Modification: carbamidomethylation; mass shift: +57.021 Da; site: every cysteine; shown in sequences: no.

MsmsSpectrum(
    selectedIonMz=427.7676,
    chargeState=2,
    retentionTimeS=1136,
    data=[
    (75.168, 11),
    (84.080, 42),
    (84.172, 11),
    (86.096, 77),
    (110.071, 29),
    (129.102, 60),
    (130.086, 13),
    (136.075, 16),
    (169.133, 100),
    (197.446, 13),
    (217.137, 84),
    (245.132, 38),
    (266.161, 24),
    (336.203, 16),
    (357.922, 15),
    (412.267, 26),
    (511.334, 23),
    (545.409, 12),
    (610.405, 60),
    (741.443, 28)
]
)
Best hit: LMVVHKK
Conf.: confident, 99%
Formula: C39H71N11O8S | Mass error: -0.2 ppm | Explained intensity: 75% | Backbone bonds with an ion: 4 of 6
Peak annotations:
84.08  K-NH3 immonium
86.10  L/I immonium
110.07  H immonium
129.10  y1-H2O
130.09  y1-NH3
217.14  a2
245.13  b2
266.16  internal HK
336.20  internal VVH
412.27  y3
511.33  y4
610.41  y5
741.44  y6

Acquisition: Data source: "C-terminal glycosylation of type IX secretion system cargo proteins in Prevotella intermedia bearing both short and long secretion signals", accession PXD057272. Material from Prevotella intermedia ATCC 25611 = DSM 20706 was analysed. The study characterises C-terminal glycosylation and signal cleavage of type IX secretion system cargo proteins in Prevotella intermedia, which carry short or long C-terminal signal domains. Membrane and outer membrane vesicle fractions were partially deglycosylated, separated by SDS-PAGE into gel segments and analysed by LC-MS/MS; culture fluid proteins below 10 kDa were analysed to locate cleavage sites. Sample details: strain: ATCC 25611; medium: brain-heart infusion and tryptic soy broth with hemin, vitamin K and cysteine; time: 24 h growth. Protease used: trypsin. Note that the instrument was Orbitrap Fusion Lumos.